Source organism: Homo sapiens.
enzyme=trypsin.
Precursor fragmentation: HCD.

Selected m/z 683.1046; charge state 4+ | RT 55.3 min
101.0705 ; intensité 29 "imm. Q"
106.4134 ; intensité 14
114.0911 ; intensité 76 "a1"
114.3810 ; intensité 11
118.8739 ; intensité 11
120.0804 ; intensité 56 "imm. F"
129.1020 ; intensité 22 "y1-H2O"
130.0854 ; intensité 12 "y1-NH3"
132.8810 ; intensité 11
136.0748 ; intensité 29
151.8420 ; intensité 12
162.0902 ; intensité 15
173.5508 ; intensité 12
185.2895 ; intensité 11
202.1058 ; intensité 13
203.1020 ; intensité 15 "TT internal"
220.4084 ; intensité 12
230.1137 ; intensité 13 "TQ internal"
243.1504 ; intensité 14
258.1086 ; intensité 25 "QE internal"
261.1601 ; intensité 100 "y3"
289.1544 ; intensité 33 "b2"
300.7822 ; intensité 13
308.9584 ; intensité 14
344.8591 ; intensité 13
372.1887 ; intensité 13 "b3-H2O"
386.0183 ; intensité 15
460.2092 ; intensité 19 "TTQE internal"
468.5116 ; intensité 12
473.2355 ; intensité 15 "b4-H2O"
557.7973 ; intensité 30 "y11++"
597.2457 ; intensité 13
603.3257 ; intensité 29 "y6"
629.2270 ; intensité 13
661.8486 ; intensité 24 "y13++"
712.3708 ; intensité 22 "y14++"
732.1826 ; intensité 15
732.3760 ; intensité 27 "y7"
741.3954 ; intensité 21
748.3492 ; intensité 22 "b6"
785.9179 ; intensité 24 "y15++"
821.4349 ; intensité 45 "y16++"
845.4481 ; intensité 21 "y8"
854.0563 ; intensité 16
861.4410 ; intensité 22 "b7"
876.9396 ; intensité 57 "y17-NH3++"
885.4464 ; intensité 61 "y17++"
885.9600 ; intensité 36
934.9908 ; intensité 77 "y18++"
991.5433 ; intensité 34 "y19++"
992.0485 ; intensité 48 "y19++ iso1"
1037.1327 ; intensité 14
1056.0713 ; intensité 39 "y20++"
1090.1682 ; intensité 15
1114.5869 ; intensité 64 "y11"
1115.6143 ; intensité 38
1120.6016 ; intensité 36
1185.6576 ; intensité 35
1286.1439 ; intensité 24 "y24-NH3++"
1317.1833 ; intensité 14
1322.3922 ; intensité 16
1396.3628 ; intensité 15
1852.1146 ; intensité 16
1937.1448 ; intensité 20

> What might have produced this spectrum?
[Acetyl]-VFTTQELVQAFTHAPATLEADRGGK, probability 99%

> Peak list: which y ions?
y3, y6, y7, y8, y11, y13, y14, y15, y16, y17, y18, y19 and y20.

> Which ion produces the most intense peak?
That's y3 at m/z 261.1601, in other words the last 3 residues (GGK), charge 1+.

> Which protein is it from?
Activator of 90 kDa heat shock protein ATPase homolog 1 (AHSA1, O95433), residues 225 to 249.

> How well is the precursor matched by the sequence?
Theoretical m/z 683.1028; mass error +2.7 ppm.